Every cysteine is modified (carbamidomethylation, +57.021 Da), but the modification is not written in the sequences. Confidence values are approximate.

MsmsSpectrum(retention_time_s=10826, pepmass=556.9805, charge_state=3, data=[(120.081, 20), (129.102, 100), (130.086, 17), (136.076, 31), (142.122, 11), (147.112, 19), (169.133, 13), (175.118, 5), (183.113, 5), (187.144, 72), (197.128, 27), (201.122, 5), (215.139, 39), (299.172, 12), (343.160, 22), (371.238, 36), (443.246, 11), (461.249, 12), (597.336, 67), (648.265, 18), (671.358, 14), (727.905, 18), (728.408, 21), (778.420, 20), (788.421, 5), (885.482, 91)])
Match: LTLNDVKPVLDGWAK (firm, 99%)
PTMs: none
Formula: C77H125N19O22
Error: -3.0 ppm
Share of listed intensity explained: 69%
Bond coverage: 7 of 14
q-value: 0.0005
Protein: DUF3313 domain-containing protein (PP_3145, Q88I56)
Position in protein: 245-259
Organism: Pseudomonas putida
Measured neutral mass: 1667.920 Da
Residues the ladder does not order: N4-K7, V9-D11, G12-A14
Fragment matches:
| m/z | ion |
|---|---|
| 129.102 | y(1)-H2O |
| 130.086 | y(1)-NH3 |
| 147.112 | y(1) |
| 187.144 | a(2) |
| 197.128 | b(2)-H2O |
| 201.122 | y(2)-NH3 |
| 215.139 | b(2) |
| 343.160 | internal LND |
| 443.246 | y(8)²⁺ |
| 461.249 | y(4) |
| 671.358 | y(12)²⁺ |
| 727.905 | y(13)²⁺ |
| 728.408 | y(13)²⁺ 13C |
| 778.420 | y(14)²⁺ |
| 788.421 | y(7) |
| 885.482 | y(8) |

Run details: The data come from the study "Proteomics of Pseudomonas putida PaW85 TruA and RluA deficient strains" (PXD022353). Source organism: Pseudomonas putida KT2440. Experimental condition: strain: PaW85 (KT2440 isogenic); material: whole cells; genotype: wild type; medium: M9 glucose + casamino acids; time: mid-log phase. The peptides result from digestion with trypsin. For these measurements the instrument was LTQ Orbitrap XL.